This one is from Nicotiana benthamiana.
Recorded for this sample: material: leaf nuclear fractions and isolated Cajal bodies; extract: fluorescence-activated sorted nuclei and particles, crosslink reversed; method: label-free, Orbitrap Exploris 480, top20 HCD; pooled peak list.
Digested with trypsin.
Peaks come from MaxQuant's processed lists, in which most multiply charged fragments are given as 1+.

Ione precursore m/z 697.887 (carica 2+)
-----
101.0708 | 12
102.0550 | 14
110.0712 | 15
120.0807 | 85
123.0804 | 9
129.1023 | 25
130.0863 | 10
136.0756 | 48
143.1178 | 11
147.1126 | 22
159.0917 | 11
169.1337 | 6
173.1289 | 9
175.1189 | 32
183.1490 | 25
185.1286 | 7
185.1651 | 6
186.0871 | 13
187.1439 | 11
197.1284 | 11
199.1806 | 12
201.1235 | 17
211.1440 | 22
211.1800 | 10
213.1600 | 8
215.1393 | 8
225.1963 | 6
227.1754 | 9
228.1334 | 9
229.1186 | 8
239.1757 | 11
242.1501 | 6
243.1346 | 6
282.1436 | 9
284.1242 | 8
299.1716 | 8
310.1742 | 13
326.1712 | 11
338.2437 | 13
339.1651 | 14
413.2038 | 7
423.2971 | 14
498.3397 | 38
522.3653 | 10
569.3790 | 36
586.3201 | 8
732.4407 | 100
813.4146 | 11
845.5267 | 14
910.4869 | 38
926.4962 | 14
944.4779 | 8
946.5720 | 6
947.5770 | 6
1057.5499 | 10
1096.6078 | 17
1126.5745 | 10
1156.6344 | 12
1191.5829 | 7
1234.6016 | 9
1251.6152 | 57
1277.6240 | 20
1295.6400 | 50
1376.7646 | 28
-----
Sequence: QGIGLLENLFYK, probability 99%
Molecular formula: C66H103N15O18 | Intensity explained: 29% | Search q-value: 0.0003 | Protein: Nuclear pore complex protein Nup85 (NbNup75a, W6JPR6) | Residues: 493-504 | Stretches of unproven order: Q1-G2, G4-L5, E7-F10
What each peak is: 147.1126 = y1; 310.1742 = y2; 813.4146 = y6; 926.4962 = y7; 1096.6078 = y9; 186.0871 = b2; 299.1716 = b3; 129.1023 = y1-H2O; 130.0863 = y1-NH3; 282.1436 = b3-NH3; 339.1651 = b4-NH3; 101.0708 = a1; 228.1334 = internal-GIG; 102.0550 = immonium E; 120.0807 = immonium F; 136.0756 = immonium Y